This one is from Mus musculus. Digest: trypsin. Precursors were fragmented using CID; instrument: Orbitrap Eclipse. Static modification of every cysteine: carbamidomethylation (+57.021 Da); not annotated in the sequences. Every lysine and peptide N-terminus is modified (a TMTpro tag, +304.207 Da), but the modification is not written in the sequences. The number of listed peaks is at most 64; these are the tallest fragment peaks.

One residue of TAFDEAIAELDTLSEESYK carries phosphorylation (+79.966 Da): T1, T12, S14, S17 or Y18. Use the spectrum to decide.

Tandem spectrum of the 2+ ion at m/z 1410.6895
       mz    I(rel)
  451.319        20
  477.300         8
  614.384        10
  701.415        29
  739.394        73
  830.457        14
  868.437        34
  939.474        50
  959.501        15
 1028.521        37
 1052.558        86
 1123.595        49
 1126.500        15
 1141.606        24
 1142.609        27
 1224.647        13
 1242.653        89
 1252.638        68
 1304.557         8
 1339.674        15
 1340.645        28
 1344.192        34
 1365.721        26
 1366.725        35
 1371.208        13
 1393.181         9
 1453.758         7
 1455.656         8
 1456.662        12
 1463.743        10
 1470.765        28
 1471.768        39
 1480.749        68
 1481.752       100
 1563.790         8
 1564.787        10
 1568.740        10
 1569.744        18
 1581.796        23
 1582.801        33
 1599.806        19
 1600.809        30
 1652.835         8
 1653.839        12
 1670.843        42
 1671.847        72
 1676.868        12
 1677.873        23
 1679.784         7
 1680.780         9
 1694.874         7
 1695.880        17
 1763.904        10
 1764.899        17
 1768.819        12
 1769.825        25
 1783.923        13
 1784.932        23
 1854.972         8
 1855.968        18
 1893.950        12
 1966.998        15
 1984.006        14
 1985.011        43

Site assignment: S14 (TAFDEAIAELDTLS[Phospho]EESYK). Fits S14, not T12: y6 at 1126.500, b12 at 1581.796 and b13 at 1694.874. The observation of y3 at 701.415, y4 at 830.457 and y5 at 959.501 is consistent with S14 and inconsistent with S17. For y3 at 701.415, y4 at 830.457 and y5 at 959.501, S14 gives a match and placement on Y18 gives none.

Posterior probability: 99%
Interpreted peaks:
- 451.319: y1
- 477.300: b2
- 614.384: y2
- 701.415: y3
- 739.394: b4
- 830.457: y4
- 868.437: b5
- 939.474: b6
- 959.501: y5
- 1028.521: y6-H3PO4
- 1052.558: b7
- 1123.595: b8
- 1126.500: y6
- 1141.606: y7-H3PO4
- 1142.609: y7-H3PO4 iso1
- 1224.647: a9
- 1242.653: y8-H3PO4
- 1252.638: b9
- 1365.721: b10
- 1366.725: b10 iso1
- 1455.656: y9
- 1456.662: y9 iso1
- 1470.765: y10-H3PO4
- 1471.768: y10-H3PO4 iso1
- 1480.749: b11
- 1481.752: b11 iso1
- 1563.790: b12-H2O
- 1564.787: b12-H2O iso1
- 1568.740: y10
- 1569.744: y10 iso1
- 1581.796: b12
- 1582.801: b12 iso1
- 1599.806: y11-H3PO4
- 1600.809: y11-H3PO4 iso1
- 1670.843: y12-H3PO4
- 1671.847: y12-H3PO4 iso1
- 1676.868: b13-H2O
- 1677.873: b13-H2O iso1
- 1679.784: y11-H2O
- 1680.780: y11-H2O iso1
- 1694.874: b13
- 1763.904: b14-H3PO4
- 1764.899: b14-H3PO4 iso1
- 1768.819: y12
- 1769.825: y12 iso1
- 1783.923: y13-H3PO4
- 1784.932: y13-H3PO4 iso1
- 1854.972: y14-H3PO4
- 1984.006: y15-H3PO4